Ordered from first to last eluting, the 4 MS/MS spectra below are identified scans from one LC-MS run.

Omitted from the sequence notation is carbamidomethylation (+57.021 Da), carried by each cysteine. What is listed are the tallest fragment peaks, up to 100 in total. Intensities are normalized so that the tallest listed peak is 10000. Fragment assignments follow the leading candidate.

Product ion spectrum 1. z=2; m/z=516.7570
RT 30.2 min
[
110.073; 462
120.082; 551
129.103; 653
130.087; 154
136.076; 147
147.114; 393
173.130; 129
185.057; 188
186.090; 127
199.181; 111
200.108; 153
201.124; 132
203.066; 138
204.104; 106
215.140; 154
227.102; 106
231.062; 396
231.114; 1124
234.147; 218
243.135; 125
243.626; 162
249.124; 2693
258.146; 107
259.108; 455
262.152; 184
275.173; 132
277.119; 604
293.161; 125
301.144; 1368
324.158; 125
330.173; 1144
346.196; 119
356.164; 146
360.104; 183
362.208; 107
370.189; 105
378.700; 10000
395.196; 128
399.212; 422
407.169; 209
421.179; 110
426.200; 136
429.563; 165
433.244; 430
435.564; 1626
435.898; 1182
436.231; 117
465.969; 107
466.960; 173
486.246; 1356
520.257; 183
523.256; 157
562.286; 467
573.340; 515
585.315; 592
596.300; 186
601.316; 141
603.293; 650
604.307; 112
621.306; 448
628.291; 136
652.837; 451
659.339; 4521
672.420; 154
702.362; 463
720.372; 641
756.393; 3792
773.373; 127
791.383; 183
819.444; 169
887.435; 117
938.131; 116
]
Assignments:
- 378.700: y7^2+
- 659.339: y6
- 756.393: y7
- 249.124: a2
- 330.173: y6^2+
- 129.103: y1-H2O
- 277.119: b2
- 120.082: imm F
- 562.286: y5
- 259.108: b2-H2O
- 433.244: y4
- 147.114: y1
- 234.147: y2
- 523.256: internal PPEAQ
- 130.087: y1-NH3
- 356.164: b3-H2O
- 426.200: internal PEAQ
- 395.196: internal PPEA
- 324.158: internal PPE
- 362.208: y3
- 227.102: internal PE
- 370.189: y7-NH3^2+
Peptide candidates:
1. EFPPEAQSK [confident, 98%]
Chemical formula: C46H69N11O16; Calculated mass: 1031.4924 Da; Intensity explained: 62%

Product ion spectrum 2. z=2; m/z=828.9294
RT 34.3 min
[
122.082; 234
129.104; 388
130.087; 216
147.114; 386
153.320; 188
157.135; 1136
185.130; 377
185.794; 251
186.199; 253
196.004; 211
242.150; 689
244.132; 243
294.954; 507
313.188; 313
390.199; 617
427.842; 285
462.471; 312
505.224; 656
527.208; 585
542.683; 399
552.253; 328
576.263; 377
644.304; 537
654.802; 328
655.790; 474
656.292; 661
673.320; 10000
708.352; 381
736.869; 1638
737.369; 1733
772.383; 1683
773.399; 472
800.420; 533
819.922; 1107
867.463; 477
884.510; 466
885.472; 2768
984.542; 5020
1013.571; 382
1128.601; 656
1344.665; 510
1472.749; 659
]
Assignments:
- 673.320: y6
- 984.542: b10
- 885.472: b9
- 737.369: y14^2+ isotope
- 772.383: b8
- 736.869: y14^2+
- 157.135: a2
- 819.922: parent-H2O^2+
- 242.150: b3
- 656.292: y6-NH3
- 1472.749: y14
- 505.224: y4
- 1128.601: y10
- 390.199: y3
- 1344.665: y12
- 867.463: b9-H2O
- 129.104: y1-H2O
- 147.114: y1
- 1013.571: y9
- 708.352: y13^2+
- 576.263: y5
- 185.130: b2
- 313.188: b4
- 244.132: internal DK
- 130.087: y1-NH3
Peptide candidates:
1. AIGASEDKLVPADNEK [confident, 99%]
Chemical formula: C70H117N19O27; Calculated mass: 1655.8366 Da; Intensity explained: 84%

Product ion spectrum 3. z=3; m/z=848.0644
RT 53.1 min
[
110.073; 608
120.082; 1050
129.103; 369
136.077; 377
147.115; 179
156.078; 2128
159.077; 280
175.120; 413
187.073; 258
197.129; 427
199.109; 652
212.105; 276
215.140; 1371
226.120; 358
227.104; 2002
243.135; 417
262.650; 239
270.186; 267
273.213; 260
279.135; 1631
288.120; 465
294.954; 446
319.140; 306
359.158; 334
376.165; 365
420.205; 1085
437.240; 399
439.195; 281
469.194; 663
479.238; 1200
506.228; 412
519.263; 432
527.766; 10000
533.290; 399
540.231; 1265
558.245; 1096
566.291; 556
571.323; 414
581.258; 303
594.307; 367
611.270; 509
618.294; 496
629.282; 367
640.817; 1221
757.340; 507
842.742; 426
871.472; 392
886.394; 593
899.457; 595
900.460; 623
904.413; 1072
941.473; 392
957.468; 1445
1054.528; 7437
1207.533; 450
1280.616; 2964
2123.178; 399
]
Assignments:
- 527.766: y9^2+
- 1054.528: y9
- 1280.616: y11
- 156.078: y1
- 227.104: internal PE
- 957.468: y8
- 215.140: a2
- 540.231: b5-H2O
- 640.817: y11^2+
- 479.238: y8^2+
- 558.245: b5
- 904.413: b8
- 120.082: imm F
- 469.194: b4-H2O
- 199.109: internal PE-CO
- 110.073: imm H
- 886.394: b8-H2O
- 611.270: b6-H2O
- 757.340: b7
- 618.294: y5
- 288.120: internal TAD
- 243.135: b2
- 437.240: internal EPPL
- 136.077: imm Y
- 629.282: b6
- 376.165: y3
- 359.158: internal ATAD
- 319.140: y2
- 159.077: internal DA-CO
- 187.073: internal DA
Peptide candidates:
1. EIEDAAQFATADPEPPLEELGYH [confident, 99%]
Chemical formula: C113H164N26O41; Calculated mass: 2541.1547 Da; Intensity explained: 77%

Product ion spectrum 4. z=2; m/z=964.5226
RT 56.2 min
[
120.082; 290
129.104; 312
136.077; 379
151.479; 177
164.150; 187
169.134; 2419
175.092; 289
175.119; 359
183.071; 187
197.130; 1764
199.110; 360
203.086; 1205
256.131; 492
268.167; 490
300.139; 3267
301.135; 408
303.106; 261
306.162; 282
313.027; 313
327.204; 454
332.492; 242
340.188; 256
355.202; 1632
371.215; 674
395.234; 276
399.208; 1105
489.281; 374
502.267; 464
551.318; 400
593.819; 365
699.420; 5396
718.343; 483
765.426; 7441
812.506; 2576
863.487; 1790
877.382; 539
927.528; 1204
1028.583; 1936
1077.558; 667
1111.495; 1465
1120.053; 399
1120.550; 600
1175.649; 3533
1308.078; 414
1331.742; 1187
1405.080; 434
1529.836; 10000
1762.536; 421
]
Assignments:
- 1529.836: y14
- 765.426: y14^2+
- 699.420: y6
- 1175.649: y10
- 300.139: b3
- 812.506: y7
- 169.134: internal PV-CO
- 1028.583: y9
- 863.487: y16^2+
- 197.130: internal PV
- 355.202: internal VPTG
- 203.086: b2
- 927.528: y8
- 1331.742: y12
- 399.208: b4
- 371.215: a4
- 256.131: internal PTG
- 268.167: internal APV
- 502.267: internal PTGVF
- 551.318: internal PVPTGV
- 489.281: y4
- 199.110: internal PT
- 175.119: y1
- 120.082: imm F
- 175.092: a2
- 395.234: internal PVPT
Peptide candidates:
1. MAPVPTGVFTDIPISNIR [confident, 99%]
Chemical formula: C87H142N22O25S; Calculated mass: 1927.0237 Da; Intensity explained: 85%

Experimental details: Derived from Homo sapiens. The fragmentation method was HCD.